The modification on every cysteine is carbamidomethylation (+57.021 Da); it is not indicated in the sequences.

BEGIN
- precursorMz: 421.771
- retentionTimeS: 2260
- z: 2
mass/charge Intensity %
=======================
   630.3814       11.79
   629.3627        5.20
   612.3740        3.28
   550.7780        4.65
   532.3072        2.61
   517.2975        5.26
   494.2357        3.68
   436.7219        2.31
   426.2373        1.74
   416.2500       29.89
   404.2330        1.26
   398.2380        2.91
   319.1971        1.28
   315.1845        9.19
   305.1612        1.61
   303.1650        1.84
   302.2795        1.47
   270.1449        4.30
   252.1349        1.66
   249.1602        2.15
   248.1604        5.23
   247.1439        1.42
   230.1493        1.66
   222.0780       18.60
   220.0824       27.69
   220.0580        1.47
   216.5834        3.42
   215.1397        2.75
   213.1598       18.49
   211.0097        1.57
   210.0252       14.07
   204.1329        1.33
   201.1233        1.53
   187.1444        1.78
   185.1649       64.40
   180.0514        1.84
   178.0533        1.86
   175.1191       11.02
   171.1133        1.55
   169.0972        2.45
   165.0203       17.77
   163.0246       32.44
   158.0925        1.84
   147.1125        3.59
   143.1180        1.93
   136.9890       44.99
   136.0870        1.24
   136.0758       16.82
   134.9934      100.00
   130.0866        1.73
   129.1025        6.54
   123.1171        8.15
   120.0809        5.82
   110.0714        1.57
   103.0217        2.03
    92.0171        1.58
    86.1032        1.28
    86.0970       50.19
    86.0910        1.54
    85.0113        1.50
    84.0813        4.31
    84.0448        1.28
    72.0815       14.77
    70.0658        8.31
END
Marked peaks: y1 +K 147.11, y2 +T 248.16, y3 +A 319.20, y4 +P 416.25, y5 +T 517.30, y6 +L 630.38, b2 +LV 213.16, y1-H2O 129.10, y1-NH3 130.09, y2-H2O 230.15, y4-H2O 398.24, y6-H2O 612.37, a2 185.16, int TPA-H2O 252.13, int TPA 270.14, imm(P) 70.07, imm(V) 72.08, imm(K-NH3) 84.08, imm(L/I) 86.10
Potential peptides:
1. LVLTPATK (0.99)
Chemical formula: C39H71N9O11
Monoisotopic mass: 841.5273 Da
Share of listed intensity explained: 39%
Bonds covered: 6 of 7
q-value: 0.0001
Order not shown by the fragments: L1-V2

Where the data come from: The sample under study is from Ectocarpus siliculosus. Conditions of this sample: strain: Ec32; material: histones from isolated nuclei; extract: acid-extracted histones, SDS-PAGE gel band, protease digest. The enzyme used for digestion was trypsin. Acquisition details: instrument Q Exactive HF-X, fragmentation HCD.